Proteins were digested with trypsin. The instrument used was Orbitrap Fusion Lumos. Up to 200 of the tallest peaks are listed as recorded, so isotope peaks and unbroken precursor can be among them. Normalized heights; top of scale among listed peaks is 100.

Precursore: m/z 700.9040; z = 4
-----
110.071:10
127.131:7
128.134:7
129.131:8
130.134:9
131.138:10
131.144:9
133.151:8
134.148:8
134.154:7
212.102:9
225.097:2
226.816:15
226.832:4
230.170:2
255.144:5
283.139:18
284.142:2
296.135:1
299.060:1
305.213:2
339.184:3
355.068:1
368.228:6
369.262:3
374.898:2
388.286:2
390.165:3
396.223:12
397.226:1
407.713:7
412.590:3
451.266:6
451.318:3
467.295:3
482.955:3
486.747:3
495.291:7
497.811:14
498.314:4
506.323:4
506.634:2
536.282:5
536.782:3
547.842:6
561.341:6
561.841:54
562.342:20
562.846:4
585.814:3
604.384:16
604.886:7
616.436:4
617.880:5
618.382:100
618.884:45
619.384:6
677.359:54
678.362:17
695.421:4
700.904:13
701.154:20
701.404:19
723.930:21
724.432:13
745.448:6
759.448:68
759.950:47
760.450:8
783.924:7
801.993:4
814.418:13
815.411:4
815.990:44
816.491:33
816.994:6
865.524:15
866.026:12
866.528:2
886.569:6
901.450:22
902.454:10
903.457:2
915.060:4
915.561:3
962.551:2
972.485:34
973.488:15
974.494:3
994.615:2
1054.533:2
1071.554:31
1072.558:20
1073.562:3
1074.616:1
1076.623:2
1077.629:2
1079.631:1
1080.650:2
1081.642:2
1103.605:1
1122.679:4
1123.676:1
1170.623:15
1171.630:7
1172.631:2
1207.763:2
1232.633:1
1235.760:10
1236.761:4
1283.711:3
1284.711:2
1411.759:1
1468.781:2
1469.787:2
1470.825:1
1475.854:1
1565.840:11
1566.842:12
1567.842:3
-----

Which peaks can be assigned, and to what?
451.27: y3
677.36: y5
339.18: y5^2
814.42: y6
407.71: y6^2
901.45: y7
972.49: y8
486.75: y8^2
1071.55: y9
536.28: y9^2
1170.62: y10
585.81: y10^2
1283.71: y11
1411.76: y13
1468.78: y14
1565.84: y15
369.26: b1^2
994.62: b4
497.81: b4^2
1122.68: b5
561.84: b5^2
1235.76: b6
618.38: b6^2
695.42: b8^2
723.93: b9^2
759.45: b10^2
815.99: b11^2
865.52: b12^2
915.06: b13^2
1054.53: y9-NH3
1207.76: a6
700.90: p^4
212.10: int. PGG
225.10: int. SH
283.14: int. PGGA
296.14: int. ASH
390.17: int. PEY
396.22: int. QIPG
495.29: int. PGGALV
110.07: immonium H
305.21: tag ion
127.13: reporter
128.13: reporter
129.13: reporter
130.13: reporter
131.14: reporter
131.14: reporter
133.15: reporter
134.15: reporter
134.15: reporter
284.14: int. PGGA isotope
397.23: int. QIPG isotope
498.31: b4^2 isotope
536.78: y9^2 isotope
562.34: b5^2 isotope
562.85: b5^2 2nd isotope
618.88: b6^2 isotope
619.38: b6^2 2nd isotope
678.36: y5 isotope
701.15: p^4 isotope
701.40: p^4 2nd isotope
724.43: b9^2 isotope
759.95: b10^2 isotope
760.45: b10^2 2nd isotope
816.49: b11^2 isotope
816.99: b11^2 2nd isotope
866.03: b12^2 isotope
866.53: b12^2 2nd isotope
902.45: y7 isotope
903.46: y7 2nd isotope
915.56: b13^2 isotope
973.49: y8 isotope
974.49: y8 2nd isotope
1072.56: y9 isotope
1073.56: y9 2nd isotope
1123.68: b5 isotope
1171.63: y10 isotope
1172.63: y10 2nd isotope
1236.76: b6 isotope
1284.71: y11 isotope
1469.79: y14 isotope
1566.84: y15 isotope
1567.84: y15 2nd isotope

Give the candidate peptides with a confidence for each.
1. (+304.21)-K(+304.21)AGEQIPGGALVVASHPEYIR, 99%